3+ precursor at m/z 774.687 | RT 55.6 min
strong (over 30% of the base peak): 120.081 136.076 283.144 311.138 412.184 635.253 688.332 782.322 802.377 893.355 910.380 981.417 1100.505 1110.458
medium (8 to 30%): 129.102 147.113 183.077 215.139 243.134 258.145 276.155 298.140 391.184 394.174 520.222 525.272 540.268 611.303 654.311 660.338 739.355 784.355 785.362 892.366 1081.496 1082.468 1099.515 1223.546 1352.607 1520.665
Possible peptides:
1) FYTYINPAEIEAQFDEDEK, 99%
Modified residues: none; Molecular formula: C106H148N22O37; Theoretical neutral mass: 2321.0376 Da; Bond coverage: 15 of 18; Source protein: Solute carrier family 15 member 1 (SLC15A1, P46059); Location: 669-687
Peak annotations: 981.42 -> y8, 782.32 -> y6, 283.14 -> a2, 1110.46 -> y9, 635.25 -> y5, 120.08 -> imm(F), 311.14 -> b2, 412.18 -> b3, 136.08 -> imm(Y), 910.38 -> y7, 893.36 -> y7-NH3, 802.38 -> b6, 688.33 -> b5, 520.22 -> y4, 276.16 -> y2, 1099.52 -> b9, 298.14 -> internal PAE, 391.18 -> y3, 785.36 -> b6-NH3, 243.13 -> internal EI, 1223.55 -> y10, 215.14 -> internal EI-CO, 147.11 -> y1, 258.15 -> y2-H2O, 784.36 -> b6-H2O, 1081.50 -> b9-H2O, 1352.61 -> y11, 394.17 -> b3-H2O, 1082.47 -> b9-NH3, 129.10 -> y1-H2O, 1520.67 -> y13, 892.37 -> y7-H2O, 540.27 -> internal PAEIE, 660.34 -> a5, 611.30 -> internal PAEIEA

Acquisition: The sample material stems from Homo sapiens. For digestion, trypsin was used. How were the ions fragmented? By HCD.